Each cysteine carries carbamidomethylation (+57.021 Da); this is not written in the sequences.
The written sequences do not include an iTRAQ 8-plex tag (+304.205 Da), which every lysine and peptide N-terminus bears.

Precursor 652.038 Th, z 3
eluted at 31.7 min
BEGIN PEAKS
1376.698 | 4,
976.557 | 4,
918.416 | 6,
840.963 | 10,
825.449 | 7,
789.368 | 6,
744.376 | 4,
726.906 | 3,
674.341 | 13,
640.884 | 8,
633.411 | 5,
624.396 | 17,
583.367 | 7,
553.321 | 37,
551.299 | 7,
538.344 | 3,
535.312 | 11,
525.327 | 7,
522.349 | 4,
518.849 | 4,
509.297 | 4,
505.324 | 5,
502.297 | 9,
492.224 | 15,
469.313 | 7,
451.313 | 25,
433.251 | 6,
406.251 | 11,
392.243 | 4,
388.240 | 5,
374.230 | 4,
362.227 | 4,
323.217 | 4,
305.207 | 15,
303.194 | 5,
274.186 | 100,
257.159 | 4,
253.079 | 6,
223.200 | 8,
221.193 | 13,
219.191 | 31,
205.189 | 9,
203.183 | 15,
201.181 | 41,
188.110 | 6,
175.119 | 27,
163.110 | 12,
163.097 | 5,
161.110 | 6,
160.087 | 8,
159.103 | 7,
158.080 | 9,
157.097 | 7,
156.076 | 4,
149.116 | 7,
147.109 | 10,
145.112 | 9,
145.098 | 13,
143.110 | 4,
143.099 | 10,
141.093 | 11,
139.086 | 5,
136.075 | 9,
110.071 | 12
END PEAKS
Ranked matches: {"SLKVEN[+0.9840]GDLDVR": "99%"}
PTMs: deamidation on N6 | Formula: C70[13C]14H144N22[15N]2O28 | Calculated monoisotopic mass: 1953.0992 Da | Intensity explained: 30% | Backbone bonds with an ion: 9 of 11 | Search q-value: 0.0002 | Protein match: Fibronectin type-III domain-containing protein (C7M84_009145, A0A3R7PHX2)
Marked peaks:
175.119  y1+
257.159  y2-NH3+
274.186  y2+
392.243  b1+
469.313  b3++
502.297  y4+
505.324  b2+
518.849  b4++
583.367  b5++
640.884  b6++
674.341  y6+
726.906  b8++
789.368  y7+
840.963  b10++
918.416  y8+

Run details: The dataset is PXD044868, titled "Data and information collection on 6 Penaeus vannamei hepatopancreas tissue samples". The sample analysed here came from Penaeus vannamei. Recorded for this sample: material: hepatopancreas; treatment: white spot syndrome virus infection; time: 12 h post infection. Proteins were cut into peptides with trypsin. Data were collected on Q Exactive HF.